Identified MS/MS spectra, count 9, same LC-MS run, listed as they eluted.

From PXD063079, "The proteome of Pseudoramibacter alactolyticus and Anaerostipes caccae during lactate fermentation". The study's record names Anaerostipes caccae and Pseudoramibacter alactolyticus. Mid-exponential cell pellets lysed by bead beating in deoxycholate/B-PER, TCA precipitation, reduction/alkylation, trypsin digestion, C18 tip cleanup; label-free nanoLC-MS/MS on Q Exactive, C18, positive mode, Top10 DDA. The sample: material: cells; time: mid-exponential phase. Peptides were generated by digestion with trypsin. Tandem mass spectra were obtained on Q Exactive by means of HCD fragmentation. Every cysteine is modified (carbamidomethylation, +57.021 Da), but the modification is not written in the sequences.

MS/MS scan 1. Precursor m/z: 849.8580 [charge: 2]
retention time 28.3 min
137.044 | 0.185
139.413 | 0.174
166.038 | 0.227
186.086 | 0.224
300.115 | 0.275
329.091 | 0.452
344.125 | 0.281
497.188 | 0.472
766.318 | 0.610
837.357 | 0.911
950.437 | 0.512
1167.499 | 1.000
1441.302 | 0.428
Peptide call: QGCSVGCIACGLCEK
ID confidence: probable
Formula: C65H111N21O24S4 | Theoretical neutral mass: 1697.6994 Da | Intensity explained: 64% | Protein match: Ion-translocating oxidoreductase complex subunit B (rnfB, E6MFS7) | Measured neutral mass: 1697.701 Da
Ion assignments:
137.044 | 0.185 = ?
139.413 | 0.174 = ?
166.038 | 0.227 = ?
186.086 | 0.224 = b2
300.115 | 0.275 = ?
329.091 | 0.452 = b3-NH3
344.125 | 0.281 = ?
497.188 | 0.472 = ?
766.318 | 0.610 = y6
837.357 | 0.911 = y7
950.437 | 0.512 = y8
1167.499 | 1.000 = y10
1441.302 | 0.428 = ?

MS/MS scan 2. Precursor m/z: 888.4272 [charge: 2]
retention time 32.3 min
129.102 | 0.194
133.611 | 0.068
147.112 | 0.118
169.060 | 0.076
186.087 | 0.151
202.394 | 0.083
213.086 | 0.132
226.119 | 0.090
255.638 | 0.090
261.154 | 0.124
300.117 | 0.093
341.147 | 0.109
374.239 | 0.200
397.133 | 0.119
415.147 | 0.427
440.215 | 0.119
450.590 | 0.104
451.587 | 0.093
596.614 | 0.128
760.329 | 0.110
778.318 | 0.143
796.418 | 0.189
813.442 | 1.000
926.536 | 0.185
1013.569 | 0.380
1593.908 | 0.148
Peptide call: ANPDSDYSLPQDVINK
ID confidence: probable
Formula: C76H118N20O29 | Theoretical neutral mass: 1774.8374 Da | Intensity explained: 77% | Protein match: Phosphoribosylaminoimidazole-succinocarboxamide synthase (purC, E6MEE7) | Measured neutral mass: 1774.840 Da
Ion assignments:
129.102 | 0.194 = y1-H2O
133.611 | 0.068 = ?
147.112 | 0.118 = y1
169.060 | 0.076 = b2-NH3
186.087 | 0.151 = b2
202.394 | 0.083 = ?
213.086 | 0.132 = PD internal
226.119 | 0.090 = PQ internal
255.638 | 0.090 = ?
261.154 | 0.124 = y2
300.117 | 0.093 = PDS internal
341.147 | 0.109 = PQD internal
374.239 | 0.200 = y3
397.133 | 0.119 = ?
415.147 | 0.427 = PDSD internal
440.215 | 0.119 = PQDV internal
450.590 | 0.104 = ?
451.587 | 0.093 = ?
596.614 | 0.128 = ?
760.329 | 0.110 = ?
778.318 | 0.143 = ?
796.418 | 0.189 = y7-NH3
813.442 | 1.000 = y7
926.536 | 0.185 = y8
1013.569 | 0.380 = y9
1593.908 | 0.148 = ?

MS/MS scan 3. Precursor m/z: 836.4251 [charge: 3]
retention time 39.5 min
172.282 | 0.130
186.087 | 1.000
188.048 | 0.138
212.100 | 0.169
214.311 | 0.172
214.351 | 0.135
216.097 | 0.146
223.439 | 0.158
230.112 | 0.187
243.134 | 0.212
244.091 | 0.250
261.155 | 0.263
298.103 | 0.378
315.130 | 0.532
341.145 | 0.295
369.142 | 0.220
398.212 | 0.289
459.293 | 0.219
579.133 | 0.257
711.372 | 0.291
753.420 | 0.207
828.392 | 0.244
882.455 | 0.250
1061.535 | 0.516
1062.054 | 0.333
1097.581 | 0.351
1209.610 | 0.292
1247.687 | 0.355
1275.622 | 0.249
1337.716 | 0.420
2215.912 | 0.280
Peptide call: ANEATQENQALKQEIQEALHNK
ID confidence: probable
Formula: C104H171N33O39 | Theoretical neutral mass: 2506.2412 Da | Intensity explained: 58% | Protein match: Putative iron-sulfur cluster-binding protein (HMP0721_2473, E6MKD7) | Measured neutral mass: 2506.253 Da
Ion assignments:
172.282 | 0.130 = ?
186.087 | 1.000 = b2
188.048 | 0.138 = ?
212.100 | 0.169 = TQ-H2O internal
214.311 | 0.172 = ?
214.351 | 0.135 = ?
216.097 | 0.146 = NE-CO internal
223.439 | 0.158 = ?
230.112 | 0.187 = TQ internal
243.134 | 0.212 = EI internal
244.091 | 0.250 = NE internal
261.155 | 0.263 = y2
298.103 | 0.378 = b3-NH3
315.130 | 0.532 = b3
341.145 | 0.295 = ?
369.142 | 0.220 = b4-NH3
398.212 | 0.289 = y3
459.293 | 0.219 = ?
579.133 | 0.257 = ?
711.372 | 0.291 = y6
753.420 | 0.207 = ?
828.392 | 0.244 = ?
882.455 | 0.250 = ?
1061.535 | 0.516 = y18++
1062.054 | 0.333 = ?
1097.581 | 0.351 = ?
1209.610 | 0.292 = y10
1247.687 | 0.355 = ?
1275.622 | 0.249 = ?
1337.716 | 0.420 = y11
2215.912 | 0.280 = ?

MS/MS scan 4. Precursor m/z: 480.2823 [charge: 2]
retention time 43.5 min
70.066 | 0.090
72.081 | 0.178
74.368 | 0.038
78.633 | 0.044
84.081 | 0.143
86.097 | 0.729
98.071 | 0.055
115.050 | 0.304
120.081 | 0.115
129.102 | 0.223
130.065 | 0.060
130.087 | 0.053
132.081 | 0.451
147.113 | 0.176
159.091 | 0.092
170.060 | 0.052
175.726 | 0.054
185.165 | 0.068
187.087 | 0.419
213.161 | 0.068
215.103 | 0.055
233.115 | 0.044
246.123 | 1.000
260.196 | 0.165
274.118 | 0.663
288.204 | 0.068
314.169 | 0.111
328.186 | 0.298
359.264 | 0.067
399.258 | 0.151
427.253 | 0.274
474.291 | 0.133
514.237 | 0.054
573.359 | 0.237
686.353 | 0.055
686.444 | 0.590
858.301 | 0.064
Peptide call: SWIVDVIK
ID confidence: secure
Formula: C46H74N10O12 | Theoretical neutral mass: 958.5488 Da | Intensity explained: 72% | Protein match: 4Fe-4S binding domain protein (HMP0721_1831, E6MIJ6) | Measured neutral mass: 958.550 Da
Ion assignments:
70.066 | 0.090 = ?
72.081 | 0.178 = imm V
74.368 | 0.038 = ?
78.633 | 0.044 = ?
84.081 | 0.143 = imm K-NH3
86.097 | 0.729 = imm L/I
98.071 | 0.055 = ?
115.050 | 0.304 = ?
120.081 | 0.115 = ?
129.102 | 0.223 = y1-H2O
130.065 | 0.060 = ?
130.087 | 0.053 = y1-NH3
132.081 | 0.451 = ?
147.113 | 0.176 = y1
159.091 | 0.092 = imm W
170.060 | 0.052 = ?
175.726 | 0.054 = ?
185.165 | 0.068 = IV-CO internal
187.087 | 0.419 = ?
213.161 | 0.068 = IV internal
215.103 | 0.055 = VD internal
233.115 | 0.044 = ?
246.123 | 1.000 = a2
260.196 | 0.165 = y2
274.118 | 0.663 = b2
288.204 | 0.068 = ?
314.169 | 0.111 = VDV internal
328.186 | 0.298 = IVD internal
359.264 | 0.067 = y3
399.258 | 0.151 = ?
427.253 | 0.274 = IVDV internal
474.291 | 0.133 = y4
514.237 | 0.054 = ?
573.359 | 0.237 = y5
686.353 | 0.055 = ?
686.444 | 0.590 = y6
858.301 | 0.064 = ?

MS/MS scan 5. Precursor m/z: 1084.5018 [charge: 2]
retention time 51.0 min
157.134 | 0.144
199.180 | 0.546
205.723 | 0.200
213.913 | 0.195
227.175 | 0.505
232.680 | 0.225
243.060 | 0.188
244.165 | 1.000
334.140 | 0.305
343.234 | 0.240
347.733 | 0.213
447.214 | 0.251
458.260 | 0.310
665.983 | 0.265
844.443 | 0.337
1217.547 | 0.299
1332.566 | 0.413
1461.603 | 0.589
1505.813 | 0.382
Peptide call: LIFDAFEDEEDAESVDVPK
ID confidence: probable
Formula: C96H142N20O37 | Theoretical neutral mass: 2166.9845 Da | Intensity explained: 69% | Protein match: Ribosome hibernation promoting factor (raiA, E6MGH6) | Measured neutral mass: 2166.989 Da
Ion assignments:
157.134 | 0.144 = ?
199.180 | 0.546 = a2
205.723 | 0.200 = ?
213.913 | 0.195 = ?
227.175 | 0.505 = b2
232.680 | 0.225 = ?
243.060 | 0.188 = ?
244.165 | 1.000 = y2
334.140 | 0.305 = FDA internal
343.234 | 0.240 = y3
347.733 | 0.213 = ?
447.214 | 0.251 = ?
458.260 | 0.310 = y4
665.983 | 0.265 = ?
844.443 | 0.337 = y8
1217.547 | 0.299 = y11
1332.566 | 0.413 = y12
1461.603 | 0.589 = y13
1505.813 | 0.382 = ?

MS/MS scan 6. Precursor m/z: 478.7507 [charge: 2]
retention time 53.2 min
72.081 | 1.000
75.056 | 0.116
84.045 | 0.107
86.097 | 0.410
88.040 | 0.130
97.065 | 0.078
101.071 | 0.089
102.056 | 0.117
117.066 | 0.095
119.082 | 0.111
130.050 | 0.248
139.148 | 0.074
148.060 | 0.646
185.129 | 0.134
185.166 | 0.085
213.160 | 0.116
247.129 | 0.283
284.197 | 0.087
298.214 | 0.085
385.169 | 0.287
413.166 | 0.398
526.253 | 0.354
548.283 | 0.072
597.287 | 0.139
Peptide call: (pyro)-QSDVLAIVE
ID confidence: secure
Formula: C42H69N9O16 | Theoretical neutral mass: 955.4862 Da | Intensity explained: 90% | Protein match: Co-chaperonin GroES (groS, E6MF27) | Measured neutral mass: 955.487 Da
Ion assignments:
72.081 | 1.000 = imm V
75.056 | 0.116 = ?
84.045 | 0.107 = a1
86.097 | 0.410 = imm L/I
88.040 | 0.130 = imm D
97.065 | 0.078 = ?
101.071 | 0.089 = imm Q
102.056 | 0.117 = imm E
117.066 | 0.095 = ?
119.082 | 0.111 = ?
130.050 | 0.248 = y1-H2O
139.148 | 0.074 = ?
148.060 | 0.646 = y1
185.129 | 0.134 = LA internal
185.166 | 0.085 = VL-CO internal
213.160 | 0.116 = VL internal
247.129 | 0.283 = y2
284.197 | 0.087 = VLA internal
298.214 | 0.085 = LAI internal
385.169 | 0.287 = a4
413.166 | 0.398 = b4
526.253 | 0.354 = b5
548.283 | 0.072 = ?
597.287 | 0.139 = b6

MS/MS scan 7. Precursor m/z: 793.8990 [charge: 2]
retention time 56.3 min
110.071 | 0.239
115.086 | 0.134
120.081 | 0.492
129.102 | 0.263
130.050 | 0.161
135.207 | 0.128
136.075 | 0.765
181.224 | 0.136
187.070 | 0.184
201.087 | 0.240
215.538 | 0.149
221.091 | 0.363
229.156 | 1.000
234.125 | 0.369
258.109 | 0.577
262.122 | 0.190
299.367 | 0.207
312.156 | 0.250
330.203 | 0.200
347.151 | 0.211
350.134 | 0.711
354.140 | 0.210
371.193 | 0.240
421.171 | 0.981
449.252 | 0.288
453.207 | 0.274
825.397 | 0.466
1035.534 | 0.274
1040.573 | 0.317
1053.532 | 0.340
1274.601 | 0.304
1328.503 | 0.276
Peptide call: YGEAILQMVDHTPI
ID confidence: probable
Formula: C71H111N17O22S | Theoretical neutral mass: 1585.7810 Da | Intensity explained: 63% | Protein match: HRDC domain protein (HMP0721_1023, E6MG90) | Measured neutral mass: 1585.783 Da
Ion assignments:
110.071 | 0.239 = imm H
115.086 | 0.134 = ?
120.081 | 0.492 = ?
129.102 | 0.263 = ?
130.050 | 0.161 = ?
135.207 | 0.128 = ?
136.075 | 0.765 = imm Y
181.224 | 0.136 = ?
187.070 | 0.184 = GE internal
201.087 | 0.240 = EA internal
215.538 | 0.149 = ?
221.091 | 0.363 = b2
229.156 | 1.000 = y2
234.125 | 0.369 = ?
258.109 | 0.577 = GEA internal
262.122 | 0.190 = ?
299.367 | 0.207 = ?
312.156 | 0.250 = ?
330.203 | 0.200 = y3
347.151 | 0.211 = ?
350.134 | 0.711 = b3
354.140 | 0.210 = DHT internal
371.193 | 0.240 = GEAI internal
421.171 | 0.981 = b4
449.252 | 0.288 = y4-H2O
453.207 | 0.274 = VDHT internal
825.397 | 0.466 = ?
1035.534 | 0.274 = y9-H2O
1040.573 | 0.317 = ?
1053.532 | 0.340 = y9
1274.601 | 0.304 = ?
1328.503 | 0.276 = ?

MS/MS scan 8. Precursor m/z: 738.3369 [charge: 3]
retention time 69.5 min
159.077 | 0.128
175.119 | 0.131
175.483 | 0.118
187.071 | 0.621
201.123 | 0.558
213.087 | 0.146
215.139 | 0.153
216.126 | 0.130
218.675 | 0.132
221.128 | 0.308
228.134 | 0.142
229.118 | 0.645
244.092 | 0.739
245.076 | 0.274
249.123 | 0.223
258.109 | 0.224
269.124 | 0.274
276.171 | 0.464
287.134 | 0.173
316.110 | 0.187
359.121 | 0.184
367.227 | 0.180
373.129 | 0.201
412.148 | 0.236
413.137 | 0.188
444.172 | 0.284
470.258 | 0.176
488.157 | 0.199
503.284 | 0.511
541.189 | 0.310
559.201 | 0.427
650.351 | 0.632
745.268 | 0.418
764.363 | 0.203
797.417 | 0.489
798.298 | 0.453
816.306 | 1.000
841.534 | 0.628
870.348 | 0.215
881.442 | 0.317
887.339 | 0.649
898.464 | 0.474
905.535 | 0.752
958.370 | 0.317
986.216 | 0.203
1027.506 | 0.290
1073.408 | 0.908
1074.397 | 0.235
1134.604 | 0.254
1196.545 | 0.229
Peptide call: ADGADEADAAADLETFFKENL
ID confidence: secure
Formula: C95H141N23O38 | Theoretical neutral mass: 2211.9808 Da | Intensity explained: 66% | Protein match: Phosphocarrier, HPr family (HMP0721_0030, E6MDE8) | Measured neutral mass: 2211.989 Da
Ion assignments:
159.077 | 0.128 = a2
175.119 | 0.131 = ?
175.483 | 0.118 = ?
187.071 | 0.621 = b2
201.123 | 0.558 = ?
213.087 | 0.146 = ?
215.139 | 0.153 = ?
216.126 | 0.130 = ?
218.675 | 0.132 = ?
221.128 | 0.308 = TF-CO internal
228.134 | 0.142 = y2-H2O
229.118 | 0.645 = y2-NH3
244.092 | 0.739 = b3
245.076 | 0.274 = DE internal
249.123 | 0.223 = TF internal
258.109 | 0.224 = ADA internal
269.124 | 0.274 = ?
276.171 | 0.464 = FK internal
287.134 | 0.173 = ?
316.110 | 0.187 = ?
359.121 | 0.184 = DGAD internal
367.227 | 0.180 = ?
373.129 | 0.201 = ?
412.148 | 0.236 = b5-H2O
413.137 | 0.188 = ?
444.172 | 0.284 = ?
470.258 | 0.176 = ?
488.157 | 0.199 = ?
503.284 | 0.511 = y4
541.189 | 0.310 = b6-H2O
559.201 | 0.427 = b6
650.351 | 0.632 = y5
745.268 | 0.418 = b8
764.363 | 0.203 = ?
797.417 | 0.489 = y6
798.298 | 0.453 = b9-H2O
816.306 | 1.000 = b9
841.534 | 0.628 = ?
870.348 | 0.215 = ?
881.442 | 0.317 = y7-NH3
887.339 | 0.649 = b10
898.464 | 0.474 = y7
905.535 | 0.752 = ?
958.370 | 0.317 = b11
986.216 | 0.203 = ?
1027.506 | 0.290 = y8
1073.408 | 0.908 = b12
1074.397 | 0.235 = ?
1134.604 | 0.254 = ?
1196.545 | 0.229 = ?

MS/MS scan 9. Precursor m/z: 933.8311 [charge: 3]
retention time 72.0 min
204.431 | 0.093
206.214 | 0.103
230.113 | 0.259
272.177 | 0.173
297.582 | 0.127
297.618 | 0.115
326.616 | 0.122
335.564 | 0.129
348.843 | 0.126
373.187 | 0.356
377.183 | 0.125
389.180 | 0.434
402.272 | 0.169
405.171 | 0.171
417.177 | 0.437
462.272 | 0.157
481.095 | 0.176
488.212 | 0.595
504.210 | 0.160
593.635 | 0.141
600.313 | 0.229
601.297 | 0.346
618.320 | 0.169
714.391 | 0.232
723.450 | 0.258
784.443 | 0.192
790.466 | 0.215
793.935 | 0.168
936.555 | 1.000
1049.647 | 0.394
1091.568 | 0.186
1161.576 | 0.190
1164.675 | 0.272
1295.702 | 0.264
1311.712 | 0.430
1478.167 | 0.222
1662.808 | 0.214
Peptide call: QTGFALLASGSVQEVM(ox)DIGGVAHLAAIK
ID confidence: probable
Formula: C123H203N33O39S | Theoretical neutral mass: 2798.4637 Da | Intensity explained: 60% | Protein match: Pyruvate:ferredoxin oxidoreductase (nifJ, E6MEU9) | Measured neutral mass: 2798.471 Da
Ion assignments:
204.431 | 0.093 = ?
206.214 | 0.103 = ?
230.113 | 0.259 = b2
272.177 | 0.173 = ?
297.582 | 0.127 = ?
297.618 | 0.115 = ?
326.616 | 0.122 = ?
335.564 | 0.129 = ?
348.843 | 0.126 = ?
373.187 | 0.356 = ?
377.183 | 0.125 = TGFA internal
389.180 | 0.434 = ?
402.272 | 0.169 = y4
405.171 | 0.171 = ?
417.177 | 0.437 = b4-NH3
462.272 | 0.157 = ?
481.095 | 0.176 = ?
488.212 | 0.595 = b5-NH3
504.210 | 0.160 = QEVM(ox) internal
593.635 | 0.141 = ?
600.313 | 0.229 = b6-H2O
601.297 | 0.346 = b6-NH3
618.320 | 0.169 = b6
714.391 | 0.232 = b7-NH3
723.450 | 0.258 = y7
784.443 | 0.192 = b8-H2O
790.466 | 0.215 = ?
793.935 | 0.168 = ?
936.555 | 1.000 = y10
1049.647 | 0.394 = y11
1091.568 | 0.186 = y22++
1161.576 | 0.190 = ?
1164.675 | 0.272 = y12
1295.702 | 0.264 = ?
1311.712 | 0.430 = y13
1478.167 | 0.222 = ?
1662.808 | 0.214 = ?